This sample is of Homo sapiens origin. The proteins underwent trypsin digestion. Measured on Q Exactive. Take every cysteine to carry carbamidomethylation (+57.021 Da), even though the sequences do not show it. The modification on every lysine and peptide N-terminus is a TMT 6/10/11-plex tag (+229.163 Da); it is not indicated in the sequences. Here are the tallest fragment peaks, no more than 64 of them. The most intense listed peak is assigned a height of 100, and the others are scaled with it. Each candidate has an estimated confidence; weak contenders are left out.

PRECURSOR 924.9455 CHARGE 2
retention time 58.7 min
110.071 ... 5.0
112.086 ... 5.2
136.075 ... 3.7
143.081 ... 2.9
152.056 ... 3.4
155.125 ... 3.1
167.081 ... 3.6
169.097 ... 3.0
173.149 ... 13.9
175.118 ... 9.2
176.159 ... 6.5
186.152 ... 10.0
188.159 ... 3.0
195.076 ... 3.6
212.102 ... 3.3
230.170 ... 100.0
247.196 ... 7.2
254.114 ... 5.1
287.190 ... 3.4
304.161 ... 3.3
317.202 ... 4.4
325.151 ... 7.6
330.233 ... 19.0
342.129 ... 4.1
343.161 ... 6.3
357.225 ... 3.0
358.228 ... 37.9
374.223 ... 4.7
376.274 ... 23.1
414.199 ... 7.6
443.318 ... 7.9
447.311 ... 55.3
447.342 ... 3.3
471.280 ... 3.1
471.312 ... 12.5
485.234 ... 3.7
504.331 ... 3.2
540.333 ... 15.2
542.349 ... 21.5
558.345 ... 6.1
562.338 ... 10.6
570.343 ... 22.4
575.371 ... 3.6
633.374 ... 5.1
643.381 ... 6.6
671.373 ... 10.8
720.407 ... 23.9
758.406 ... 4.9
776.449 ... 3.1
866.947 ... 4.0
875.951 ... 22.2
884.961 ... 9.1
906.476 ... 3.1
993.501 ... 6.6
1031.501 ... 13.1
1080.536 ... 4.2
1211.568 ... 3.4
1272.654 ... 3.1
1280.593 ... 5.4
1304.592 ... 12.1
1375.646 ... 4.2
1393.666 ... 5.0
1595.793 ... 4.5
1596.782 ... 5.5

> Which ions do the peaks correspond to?
y1: 376.274
y2: 447.311
y3: 562.338
y4: 633.374
y5: 720.407
y7: 906.476
y8: 993.501
y9: 1080.536
y10: 1211.568
b1: 358.228
b2: 471.312
y11-H3PO4: 1280.593
y12-H3PO4: 1393.666
b3-H3PO4: 540.333
b4-H3PO4: 671.373
b5-H3PO4: 758.406
b8-H3PO4: 1031.501
b11-H3PO4: 1304.592
a1: 330.233
a2: 443.318
precursor-H3PO4^2+: 875.951
intact tag: 230.170

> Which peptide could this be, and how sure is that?
QLS(ph)MSSADSADAK [0.95]

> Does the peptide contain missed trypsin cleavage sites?
Missed sites: 0.